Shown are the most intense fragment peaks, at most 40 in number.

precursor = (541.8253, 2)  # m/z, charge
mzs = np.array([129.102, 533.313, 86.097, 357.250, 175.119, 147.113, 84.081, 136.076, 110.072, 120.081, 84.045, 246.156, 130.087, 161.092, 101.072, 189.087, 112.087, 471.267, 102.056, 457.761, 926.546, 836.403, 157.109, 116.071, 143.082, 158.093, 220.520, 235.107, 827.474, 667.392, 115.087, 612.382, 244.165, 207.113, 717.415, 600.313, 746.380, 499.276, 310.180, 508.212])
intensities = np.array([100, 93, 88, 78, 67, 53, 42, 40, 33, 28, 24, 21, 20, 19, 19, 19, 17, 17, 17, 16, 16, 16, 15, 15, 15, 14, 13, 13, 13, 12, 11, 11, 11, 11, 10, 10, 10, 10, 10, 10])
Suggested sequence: RVSQPVQLR
Reliability: near certain
Could also be: -
Calculated monoisotopic mass: 1081.6356 Da; Bonds covered: 5 of 8; Protein match: Kinesin-like protein KIF1B (KIF1B, O60333); Location: 611-619; Organism: Homo sapiens
Peak assignments: 84.045 -> immonium Q-NH3, 86.097 -> immonium L/I, 101.072 -> immonium Q, 112.087 -> immonium R-NH3, 157.109 -> y1-H2O, 158.093 -> y1-NH3, 175.119 -> y1, 471.267 -> b4, 533.313 -> precursor-NH3^2, 612.382 -> y5, 667.392 -> b6, 827.474 -> y7, 926.546 -> y8

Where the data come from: Source organism: Homo sapiens. The study asks which proteins interact with the previously uncharacterised protein CYYR1. HEK293 cells were transfected with GFP-CYYR1 or GFP alone, and lysates were purified on GFP-Trap resin and compared by label-free quantitative proteomics, with five biological replicates per condition. The sample: strain: HEK293; material: cell lysate; extract: GFP-Trap affinity pull-down. Protease used: trypsin. Mass spectrometer: Q Exactive HF-X. Fragmentation method: HCD.